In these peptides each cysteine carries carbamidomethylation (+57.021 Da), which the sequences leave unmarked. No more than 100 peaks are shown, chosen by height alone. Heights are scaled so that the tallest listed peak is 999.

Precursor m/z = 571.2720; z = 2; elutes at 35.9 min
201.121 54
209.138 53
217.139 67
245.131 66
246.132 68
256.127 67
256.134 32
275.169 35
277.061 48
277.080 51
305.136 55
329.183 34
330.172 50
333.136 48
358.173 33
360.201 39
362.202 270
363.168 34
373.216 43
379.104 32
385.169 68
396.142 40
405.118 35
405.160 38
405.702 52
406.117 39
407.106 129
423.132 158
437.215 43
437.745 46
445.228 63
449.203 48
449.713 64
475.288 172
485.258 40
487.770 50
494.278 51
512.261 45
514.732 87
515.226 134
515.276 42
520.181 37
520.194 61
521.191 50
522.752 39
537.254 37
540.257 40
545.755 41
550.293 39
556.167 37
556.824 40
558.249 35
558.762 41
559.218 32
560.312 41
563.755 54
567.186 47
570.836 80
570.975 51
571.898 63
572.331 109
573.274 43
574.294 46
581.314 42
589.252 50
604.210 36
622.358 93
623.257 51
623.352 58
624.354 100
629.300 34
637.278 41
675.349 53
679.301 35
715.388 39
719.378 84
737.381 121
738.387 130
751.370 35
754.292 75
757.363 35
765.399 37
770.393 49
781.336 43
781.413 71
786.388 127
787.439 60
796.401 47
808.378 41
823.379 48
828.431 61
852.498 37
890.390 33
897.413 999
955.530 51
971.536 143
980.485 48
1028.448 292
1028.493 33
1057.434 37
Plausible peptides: {"LMCDFLSGAK": "99%"}
Modified residues: only the fixed ones
Calculated mass: 1140.5308 Da
Share of listed intensity explained: 40%
Cleavages seen: 7 of 9
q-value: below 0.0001
Protein: Thioesterase superfamily protein (CCNA_03418, A0A0H3CBJ3)
Protein's organism: Caulobacter vibrioides
Order taken from the database: G8-K10
Peak annotations: y(8) (897.413); y(9) (1028.448); y(4) (362.202); y(5) (475.288); internal CDF (423.132); internal MCD (407.106); y(7) (737.381); y(6) (622.358); y(9)^2 (514.732); y(7)-H2O (719.378); a(2) (217.139); b(2) (245.131); b(4) (520.194); y(2)-NH3 (201.121); y(8)^2 (449.203); b(3) (405.160); y(3) (275.169); internal LSGA (329.183)

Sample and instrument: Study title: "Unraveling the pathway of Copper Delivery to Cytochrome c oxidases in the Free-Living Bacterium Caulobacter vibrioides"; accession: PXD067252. Taxon: Caulobacter vibrioides NA1000. Sample conditions: strain: NA1000; material: whole cells. The peptides result from digestion with trypsin. Measured on timsTOF Pro.